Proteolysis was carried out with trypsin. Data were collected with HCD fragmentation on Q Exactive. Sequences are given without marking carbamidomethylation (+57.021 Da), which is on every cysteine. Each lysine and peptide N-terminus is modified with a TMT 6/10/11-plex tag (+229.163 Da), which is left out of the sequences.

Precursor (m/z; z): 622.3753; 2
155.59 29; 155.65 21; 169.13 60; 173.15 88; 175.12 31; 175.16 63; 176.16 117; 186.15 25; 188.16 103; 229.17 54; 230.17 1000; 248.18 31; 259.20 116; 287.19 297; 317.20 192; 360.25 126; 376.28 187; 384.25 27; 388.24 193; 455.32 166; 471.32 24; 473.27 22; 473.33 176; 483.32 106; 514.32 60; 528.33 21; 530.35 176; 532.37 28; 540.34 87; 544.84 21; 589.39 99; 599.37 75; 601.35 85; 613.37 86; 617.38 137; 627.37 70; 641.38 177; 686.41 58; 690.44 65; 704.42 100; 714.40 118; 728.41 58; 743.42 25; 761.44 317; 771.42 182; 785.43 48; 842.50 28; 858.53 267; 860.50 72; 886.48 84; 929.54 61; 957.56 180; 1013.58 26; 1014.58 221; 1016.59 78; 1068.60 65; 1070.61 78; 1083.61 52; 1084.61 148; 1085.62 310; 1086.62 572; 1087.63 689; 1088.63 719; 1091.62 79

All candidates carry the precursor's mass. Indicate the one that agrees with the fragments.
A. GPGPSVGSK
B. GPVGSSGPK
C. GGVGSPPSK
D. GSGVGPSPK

The answer is B.

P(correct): 0.99
What each peak is: 376.28 is y1, 473.33 is y2, 530.35 is y3, 617.38 is y4, 704.42 is y5, 761.44 is y6, 860.50 is y7, 957.56 is y8, 287.19 is b1, 384.25 is b2, 483.32 is b3, 540.34 is b4, 627.37 is b5, 714.40 is b6, 771.42 is b7, 599.37 is y4-H2O, 686.41 is y5-H2O, 842.50 is y7-H2O, 259.20 is a1, 455.32 is a3, 613.37 is p-H2O²⁺, 230.17 is intact tag